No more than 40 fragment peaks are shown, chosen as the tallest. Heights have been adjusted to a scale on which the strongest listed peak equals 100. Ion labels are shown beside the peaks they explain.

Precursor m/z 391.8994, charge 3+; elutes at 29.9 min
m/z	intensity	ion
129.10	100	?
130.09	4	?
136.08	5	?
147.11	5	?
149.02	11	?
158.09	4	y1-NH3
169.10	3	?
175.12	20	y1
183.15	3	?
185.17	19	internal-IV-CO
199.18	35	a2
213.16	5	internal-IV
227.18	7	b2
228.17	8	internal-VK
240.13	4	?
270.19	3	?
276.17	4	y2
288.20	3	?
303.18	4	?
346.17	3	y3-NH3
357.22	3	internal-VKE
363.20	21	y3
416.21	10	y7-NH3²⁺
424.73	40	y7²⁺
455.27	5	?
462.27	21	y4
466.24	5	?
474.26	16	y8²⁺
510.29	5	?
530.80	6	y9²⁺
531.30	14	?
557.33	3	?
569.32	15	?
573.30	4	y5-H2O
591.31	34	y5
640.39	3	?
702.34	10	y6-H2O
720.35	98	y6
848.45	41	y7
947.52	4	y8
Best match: IIVKEEVSTR
Confidence: near certain, 99%
Next best: n/a
Molecular formula: C51H92N14O17
Explained intensity: 68%
Cleavages seen: 9 of 9
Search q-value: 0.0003
Taxon: Chlamydomonas reinhardtii

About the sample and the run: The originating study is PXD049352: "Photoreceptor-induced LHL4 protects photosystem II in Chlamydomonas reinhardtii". Species of origin: Chlamydomonas reinhardtii. The study examines how the LHC-like protein LHL4, induced by UV-B and blue light photoreceptor signalling in Chlamydomonas reinhardtii, protects photosystem II under light stress. Crosslinking mass spectrometry was applied to LHL4-containing blue native gel bands from thylakoids to map its interaction with monomeric photosystem II core complexes. Mildly lysed cells crosslinked with DMTMM, thylakoids purified and separated by BN-PAGE; LHL4 bands excised, re-crosslinked, in-gel digested; 180 min LC gradient, Orbitrap Exploris 480, stepped HCD, charge 3-8. Digestion protease: trypsin. The measurements were made on Orbitrap Exploris 480.